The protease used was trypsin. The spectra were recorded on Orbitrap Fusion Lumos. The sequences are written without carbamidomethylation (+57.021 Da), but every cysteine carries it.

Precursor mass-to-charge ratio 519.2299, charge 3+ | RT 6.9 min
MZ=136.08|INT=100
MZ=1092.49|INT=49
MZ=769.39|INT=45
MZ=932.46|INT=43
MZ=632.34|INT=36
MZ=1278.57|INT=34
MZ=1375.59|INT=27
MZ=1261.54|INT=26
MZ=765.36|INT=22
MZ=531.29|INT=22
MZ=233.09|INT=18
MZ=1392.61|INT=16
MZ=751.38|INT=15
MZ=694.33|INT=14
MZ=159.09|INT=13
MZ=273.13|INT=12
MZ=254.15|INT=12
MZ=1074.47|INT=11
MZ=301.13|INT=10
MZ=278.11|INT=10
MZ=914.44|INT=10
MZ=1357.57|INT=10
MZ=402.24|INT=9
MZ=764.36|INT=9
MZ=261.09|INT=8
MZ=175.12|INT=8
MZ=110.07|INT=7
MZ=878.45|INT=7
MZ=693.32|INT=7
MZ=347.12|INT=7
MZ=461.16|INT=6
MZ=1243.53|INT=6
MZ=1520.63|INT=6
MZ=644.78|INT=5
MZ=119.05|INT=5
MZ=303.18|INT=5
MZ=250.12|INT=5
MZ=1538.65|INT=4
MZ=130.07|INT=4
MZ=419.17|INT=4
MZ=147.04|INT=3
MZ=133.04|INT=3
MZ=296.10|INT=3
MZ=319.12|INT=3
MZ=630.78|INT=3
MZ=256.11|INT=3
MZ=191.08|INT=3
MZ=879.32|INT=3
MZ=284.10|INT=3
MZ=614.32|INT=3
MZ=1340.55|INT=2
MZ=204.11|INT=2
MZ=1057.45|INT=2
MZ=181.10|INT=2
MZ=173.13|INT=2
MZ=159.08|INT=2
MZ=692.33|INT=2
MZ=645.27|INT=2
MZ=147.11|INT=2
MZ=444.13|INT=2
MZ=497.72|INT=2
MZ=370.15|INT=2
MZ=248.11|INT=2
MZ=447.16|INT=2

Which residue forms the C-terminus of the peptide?
R, that is, arginine.

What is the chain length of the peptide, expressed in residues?
It has 11 residues.

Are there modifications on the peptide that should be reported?
No modification to report.

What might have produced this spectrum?
  YNWCYHTEVQR [almost certain]

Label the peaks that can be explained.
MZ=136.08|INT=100 Imm-Y
MZ=1092.49|INT=49 y8
MZ=769.39|INT=45 y6
MZ=932.46|INT=43 y7
MZ=632.34|INT=36 y5
MZ=1278.57|INT=34 y9
MZ=1375.59|INT=27 y10-17
MZ=1261.54|INT=26 y9-17
MZ=765.36|INT=22 ?
MZ=531.29|INT=22 y4
MZ=233.09|INT=18 ?
MZ=1392.61|INT=16 y10
MZ=751.38|INT=15 y6-18
MZ=694.33|INT=14 ?
MZ=159.09|INT=13 Imm-W
MZ=273.13|INT=12 internal NW-28
MZ=254.15|INT=12 ?
MZ=1074.47|INT=11 y8-18
MZ=301.13|INT=10 internal NW
MZ=278.11|INT=10 b2
MZ=914.44|INT=10 y7-18
MZ=1357.57|INT=10 ?
MZ=402.24|INT=9 y3
MZ=764.36|INT=9 ?
MZ=261.09|INT=8 b2-17
MZ=175.12|INT=8 y1
MZ=110.07|INT=7 Imm-H
MZ=878.45|INT=7 ?
MZ=693.32|INT=7 ?
MZ=347.12|INT=7 internal WC
MZ=461.16|INT=6 internal NWC
MZ=1243.53|INT=6 ?
MZ=1520.63|INT=6 ?
MZ=644.78|INT=5 ?
MZ=119.05|INT=5 ?
MZ=303.18|INT=5 y2
MZ=250.12|INT=5 a2
MZ=1538.65|INT=4 ?
MZ=130.07|INT=4 ?
MZ=419.17|INT=4 ?
MZ=147.04|INT=3 ?
MZ=133.04|INT=3 Imm-C(cam)
MZ=296.10|INT=3 ?
MZ=319.12|INT=3 internal WC-28
MZ=630.78|INT=3 y9-18^2
MZ=256.11|INT=3 ?
MZ=191.08|INT=3 ?
MZ=879.32|INT=3 ?
MZ=284.10|INT=3 ?
MZ=614.32|INT=3 y5-18
MZ=1340.55|INT=2 ?
MZ=204.11|INT=2 ?
MZ=1057.45|INT=2 ?
MZ=181.10|INT=2 ?
MZ=173.13|INT=2 ?
MZ=159.08|INT=2 ?
MZ=692.33|INT=2 ?
MZ=645.27|INT=2 ?
MZ=147.11|INT=2 ?
MZ=444.13|INT=2 ?
MZ=497.72|INT=2 ?
MZ=370.15|INT=2 ?
MZ=248.11|INT=2 ?
MZ=447.16|INT=2 ?

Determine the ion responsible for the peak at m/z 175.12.
The peak at m/z 175.12 is the ion y1, which here means the last residue (R), charge 1+.

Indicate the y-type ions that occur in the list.
y1, y2, y3, y4, y5, y6, y7, y8, y9 and y10.

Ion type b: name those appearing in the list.
b2.

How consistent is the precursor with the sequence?
Compared with the calculated m/z (519.2297), the error amounts to +0.3 ppm.